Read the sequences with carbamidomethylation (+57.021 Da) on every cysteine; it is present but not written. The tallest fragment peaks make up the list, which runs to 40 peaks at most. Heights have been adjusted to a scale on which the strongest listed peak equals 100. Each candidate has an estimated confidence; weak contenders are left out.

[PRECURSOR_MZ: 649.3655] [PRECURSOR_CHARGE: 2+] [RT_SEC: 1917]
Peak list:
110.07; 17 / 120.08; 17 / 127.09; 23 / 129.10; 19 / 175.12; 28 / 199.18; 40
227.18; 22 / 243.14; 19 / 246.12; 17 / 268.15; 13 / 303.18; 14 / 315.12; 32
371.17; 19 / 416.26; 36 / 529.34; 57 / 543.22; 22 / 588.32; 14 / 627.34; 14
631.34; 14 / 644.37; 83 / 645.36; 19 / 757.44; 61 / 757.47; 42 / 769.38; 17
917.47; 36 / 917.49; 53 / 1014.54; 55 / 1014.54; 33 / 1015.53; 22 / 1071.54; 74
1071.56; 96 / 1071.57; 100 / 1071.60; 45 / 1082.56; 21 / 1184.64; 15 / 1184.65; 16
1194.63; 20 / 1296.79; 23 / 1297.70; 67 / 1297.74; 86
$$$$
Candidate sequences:
1. LLGPCLDILQR	0.99
Modified residues: only the fixed ones
Calculated mass: 1296.7224 Da
Precursor error: -4.6 ppm
Explained intensity: 44%
Observed mass: 1296.716 Da
Identified fragments: 175.12 -> y1, 199.18 -> a2, 227.18 -> b2, 303.18 -> y2, 315.12 -> int. GPC, 371.17 -> int. PCL, 416.26 -> y3, 529.34 -> y4, 627.34 -> y5-NH3, 644.37 -> y5, 757.47 -> y6, 769.38 -> b7, 917.49 -> y7, 1014.54 -> y8, 1071.56 -> y9, 1184.64 -> y10

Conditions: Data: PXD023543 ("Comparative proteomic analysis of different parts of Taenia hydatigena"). This sample is of Taenia hydatigena origin. Proteins were subjected to digestion with trypsin. Mass spectrometer used: TripleTOF 5600.